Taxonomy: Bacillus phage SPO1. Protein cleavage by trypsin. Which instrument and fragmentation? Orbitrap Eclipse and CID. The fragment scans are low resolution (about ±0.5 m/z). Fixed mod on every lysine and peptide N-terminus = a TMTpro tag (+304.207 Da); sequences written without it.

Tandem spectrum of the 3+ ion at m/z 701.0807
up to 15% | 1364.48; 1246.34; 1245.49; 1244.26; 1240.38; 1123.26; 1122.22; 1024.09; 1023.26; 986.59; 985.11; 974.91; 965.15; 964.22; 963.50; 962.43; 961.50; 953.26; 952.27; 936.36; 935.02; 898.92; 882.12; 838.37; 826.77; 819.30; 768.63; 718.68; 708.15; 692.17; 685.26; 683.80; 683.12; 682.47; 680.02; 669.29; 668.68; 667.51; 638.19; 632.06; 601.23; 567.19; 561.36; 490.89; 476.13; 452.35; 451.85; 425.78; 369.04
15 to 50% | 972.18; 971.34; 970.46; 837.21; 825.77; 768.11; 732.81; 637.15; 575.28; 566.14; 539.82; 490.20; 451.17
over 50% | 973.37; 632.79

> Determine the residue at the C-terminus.
The residue is lysine (K).

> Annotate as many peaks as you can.
451.17 → y1 +K
566.14 → y2 +D
637.15 → y3 +A
708.15 → y4 +A
837.21 → y5 +E
952.27 → y6 +D
1023.26 → y7 +A
1364.48 → y10 +LEV
369.04 → b1^2 +K
425.78 → b2^2 +L
490.20 → b3^2 +E
539.82 → b4^2 +V
575.28 → b5^2 +A
632.79 → b6^2 +D
732.81 → b8^2 +EA
768.11 → b9^2 +A
825.77 → b10^2 +D
819.30 → y5-H2O
961.50 → b3-H2O
962.43 → b3-NH3
567.19 → y2 M+1
638.19 → y3 M+1
838.37 → y5 M+1
953.26 → y6 M+1
1024.09 → y7 M+1

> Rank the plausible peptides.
{"KLEVADEAADK": "99%"}

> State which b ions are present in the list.
b1, b2, b3, b4, b5, b6, b8, b9 and b10.